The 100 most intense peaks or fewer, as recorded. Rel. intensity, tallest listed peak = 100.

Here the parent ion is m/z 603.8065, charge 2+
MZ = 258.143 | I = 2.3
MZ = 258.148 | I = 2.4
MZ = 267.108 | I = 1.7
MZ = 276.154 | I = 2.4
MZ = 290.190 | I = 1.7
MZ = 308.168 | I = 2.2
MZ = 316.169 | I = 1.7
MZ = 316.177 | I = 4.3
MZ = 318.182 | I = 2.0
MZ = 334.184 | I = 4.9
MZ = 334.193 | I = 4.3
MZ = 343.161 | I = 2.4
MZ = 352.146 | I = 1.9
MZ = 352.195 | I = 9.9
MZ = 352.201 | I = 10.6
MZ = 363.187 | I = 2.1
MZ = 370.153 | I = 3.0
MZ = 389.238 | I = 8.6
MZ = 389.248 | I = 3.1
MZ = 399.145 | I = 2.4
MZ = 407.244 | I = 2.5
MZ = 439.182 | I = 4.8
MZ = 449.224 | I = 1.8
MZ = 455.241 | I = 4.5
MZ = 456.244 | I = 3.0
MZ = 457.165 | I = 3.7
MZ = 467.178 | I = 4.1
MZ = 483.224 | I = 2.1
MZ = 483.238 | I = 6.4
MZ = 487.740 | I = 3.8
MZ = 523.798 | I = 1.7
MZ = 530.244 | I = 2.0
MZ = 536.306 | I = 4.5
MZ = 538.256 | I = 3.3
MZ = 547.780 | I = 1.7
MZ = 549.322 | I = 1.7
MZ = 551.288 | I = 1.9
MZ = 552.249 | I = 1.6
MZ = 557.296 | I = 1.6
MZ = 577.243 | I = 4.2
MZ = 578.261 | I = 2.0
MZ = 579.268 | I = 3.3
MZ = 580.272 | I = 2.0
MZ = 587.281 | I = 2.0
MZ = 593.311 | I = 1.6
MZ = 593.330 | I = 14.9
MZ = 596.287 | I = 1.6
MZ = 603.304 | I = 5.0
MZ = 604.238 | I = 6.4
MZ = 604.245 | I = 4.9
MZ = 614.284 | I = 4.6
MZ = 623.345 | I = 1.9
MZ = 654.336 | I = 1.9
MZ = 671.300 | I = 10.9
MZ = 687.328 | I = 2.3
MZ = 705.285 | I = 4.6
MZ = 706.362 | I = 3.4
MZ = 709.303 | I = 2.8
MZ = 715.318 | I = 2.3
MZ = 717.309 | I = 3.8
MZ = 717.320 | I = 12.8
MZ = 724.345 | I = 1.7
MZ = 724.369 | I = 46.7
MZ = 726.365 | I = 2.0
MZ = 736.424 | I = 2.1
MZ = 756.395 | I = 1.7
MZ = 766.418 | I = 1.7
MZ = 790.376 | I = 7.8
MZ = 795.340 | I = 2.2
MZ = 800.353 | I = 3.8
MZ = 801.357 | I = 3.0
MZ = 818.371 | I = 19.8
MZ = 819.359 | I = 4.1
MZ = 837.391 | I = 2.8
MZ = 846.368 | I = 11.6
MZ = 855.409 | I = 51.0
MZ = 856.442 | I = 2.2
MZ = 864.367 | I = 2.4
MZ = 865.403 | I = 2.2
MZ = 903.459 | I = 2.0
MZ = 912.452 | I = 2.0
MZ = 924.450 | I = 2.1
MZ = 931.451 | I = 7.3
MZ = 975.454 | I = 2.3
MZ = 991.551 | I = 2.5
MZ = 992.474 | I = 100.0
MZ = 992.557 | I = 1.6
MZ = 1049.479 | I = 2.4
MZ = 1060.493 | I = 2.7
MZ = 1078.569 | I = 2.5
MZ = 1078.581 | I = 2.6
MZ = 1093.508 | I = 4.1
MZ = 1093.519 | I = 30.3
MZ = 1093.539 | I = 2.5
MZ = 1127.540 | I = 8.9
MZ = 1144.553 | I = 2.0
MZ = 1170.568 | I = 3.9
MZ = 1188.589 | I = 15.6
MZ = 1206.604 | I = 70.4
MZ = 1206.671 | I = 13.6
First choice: LTHMMGFLEK
Confidence: 99%
Could also be: n/a
Elemental formula: C54H87N13O14S2 | Bond coverage: 9 of 9 | Protein match: Beta-glucosidase (D1632_13005, A0A3M7L715) | Protein's organism: Chryseobacterium nematophagum | Measured neutral mass: 1205.598 Da | Stretches of unproven order: none
Marked peaks: 992.474 (y8), 1206.604 (prec), 855.409 (y7), 724.369 (y6), 1093.519 (y9), 818.371 (b7), 593.330 (y5), 671.300 (b6), 352.201 (b3), 389.238 (y3), 790.376 (a7), 931.451 (b8), 483.238 (b4), 334.184 (b3-H2O), 614.284 (b5), 536.306 (y4), 455.241 (a4), 467.178 (internal-MMGF), 487.740 (y8-H2O^2), 800.353 (b7-H2O), 457.165 (internal-HMMG), 706.362 (y6-H2O), 538.256 (y9-H2O^2), 370.153 (internal-THM), 801.357 (b7-H2O isotope), 837.391 (y7-H2O), 1060.493 (b9), 276.154 (y2), 258.143 (y2-H2O), 975.454 (y8-NH3), 318.182 (internal-GFL), 903.459 (a8), 352.146 (internal-THM-H2O), 449.224 (internal-MGFL)

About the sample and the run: Sampled organism(s): Chryseobacterium nematophagum. Experimental condition: material: culture supernatant (secreted proteins); time: overnight culture; extract: TCA precipitation. Peptides were produced with trypsin as the protease. For these measurements the instrument was timsTOF HT.